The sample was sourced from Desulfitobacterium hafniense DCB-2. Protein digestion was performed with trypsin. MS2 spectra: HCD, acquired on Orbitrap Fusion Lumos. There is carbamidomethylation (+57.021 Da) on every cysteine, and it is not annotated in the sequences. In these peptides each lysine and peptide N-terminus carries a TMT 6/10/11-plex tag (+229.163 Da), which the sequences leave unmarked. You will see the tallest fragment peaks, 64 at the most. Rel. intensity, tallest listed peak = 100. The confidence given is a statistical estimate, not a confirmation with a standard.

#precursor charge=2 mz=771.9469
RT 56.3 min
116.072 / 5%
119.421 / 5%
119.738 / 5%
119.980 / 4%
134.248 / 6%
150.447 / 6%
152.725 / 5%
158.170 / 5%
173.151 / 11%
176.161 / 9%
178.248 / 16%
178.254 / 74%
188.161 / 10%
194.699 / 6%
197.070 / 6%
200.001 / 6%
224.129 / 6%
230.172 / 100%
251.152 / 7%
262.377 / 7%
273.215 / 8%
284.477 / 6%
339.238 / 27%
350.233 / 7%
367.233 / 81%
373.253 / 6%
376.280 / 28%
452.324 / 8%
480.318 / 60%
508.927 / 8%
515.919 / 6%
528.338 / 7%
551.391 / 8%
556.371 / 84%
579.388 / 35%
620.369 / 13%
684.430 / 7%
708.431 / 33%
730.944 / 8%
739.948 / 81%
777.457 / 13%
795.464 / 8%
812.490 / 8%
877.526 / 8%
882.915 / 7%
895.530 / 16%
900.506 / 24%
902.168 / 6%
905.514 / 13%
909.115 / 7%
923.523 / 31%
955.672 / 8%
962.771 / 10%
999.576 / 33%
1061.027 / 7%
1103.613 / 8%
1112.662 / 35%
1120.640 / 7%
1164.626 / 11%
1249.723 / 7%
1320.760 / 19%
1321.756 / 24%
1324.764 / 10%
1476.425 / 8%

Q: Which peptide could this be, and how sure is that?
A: HLVESQPM(ox)K
Est. probability: 90%
Not ruled out: HLVESQP(ox)MK (5%)

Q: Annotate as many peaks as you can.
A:
y1 376.280
y3 620.369
b1 367.233
b2 480.318
b3 579.388
b4 708.431
b5 795.464
b6 923.523
y3-CH4SO 556.371
y4-CH4SO 684.430
y6-CH4SO 900.506
y7-CH4SO 999.576
y8-CH4SO 1112.662
b5-H2O 777.457
b6-H2O 905.514
b8-CH4SO 1103.613
a1 339.238
a2 452.324
a3 551.391
a6 895.530
prec-CH4SO++ 739.948
tag ion 230.172

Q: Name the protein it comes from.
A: Cytochrome bd ubiquinol oxidase subunit I (Dhaf_1310, B8G248), residues 241 to 249.